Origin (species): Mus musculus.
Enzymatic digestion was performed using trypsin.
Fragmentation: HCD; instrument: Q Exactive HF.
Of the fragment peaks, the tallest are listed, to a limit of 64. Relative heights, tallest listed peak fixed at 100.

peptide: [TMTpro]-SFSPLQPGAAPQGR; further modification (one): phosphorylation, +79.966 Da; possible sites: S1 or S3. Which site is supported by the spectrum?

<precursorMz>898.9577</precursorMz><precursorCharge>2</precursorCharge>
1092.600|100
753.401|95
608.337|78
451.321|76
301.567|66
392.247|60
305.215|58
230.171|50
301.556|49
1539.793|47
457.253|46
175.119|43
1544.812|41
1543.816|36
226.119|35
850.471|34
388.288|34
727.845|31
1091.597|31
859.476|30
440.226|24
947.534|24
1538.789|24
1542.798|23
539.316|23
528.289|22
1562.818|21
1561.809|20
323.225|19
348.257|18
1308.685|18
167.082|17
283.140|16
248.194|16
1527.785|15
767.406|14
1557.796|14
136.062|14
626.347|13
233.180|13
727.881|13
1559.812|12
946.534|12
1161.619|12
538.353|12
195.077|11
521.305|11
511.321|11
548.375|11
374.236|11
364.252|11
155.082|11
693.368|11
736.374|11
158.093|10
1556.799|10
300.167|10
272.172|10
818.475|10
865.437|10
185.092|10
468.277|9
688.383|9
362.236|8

Site assignment: S3 ([TMTpro]-SFS[Phospho]PLQPGAAPQGR). The evidence from b1 at 392.247 and b2 at 539.316 fits S3 and not S1.

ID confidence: 0.99
Marked peaks:
m/z 753.401: y8
m/z 608.337: b3-H3PO4
m/z 392.247: b1
m/z 305.215: whole tag
m/z 457.253: y4
m/z 175.119: y1
m/z 226.119: PGA internal
m/z 1091.597: y11
m/z 440.226: y4-NH3
m/z 539.316: b2
m/z 528.289: y5
m/z 283.140: QPG internal
m/z 946.534: b6-H3PO4
m/z 521.305: b2-H2O
m/z 511.321: a2
m/z 364.252: a1
m/z 736.374: y8-NH3
m/z 158.093: y1-NH3
m/z 818.475: b5-H3PO4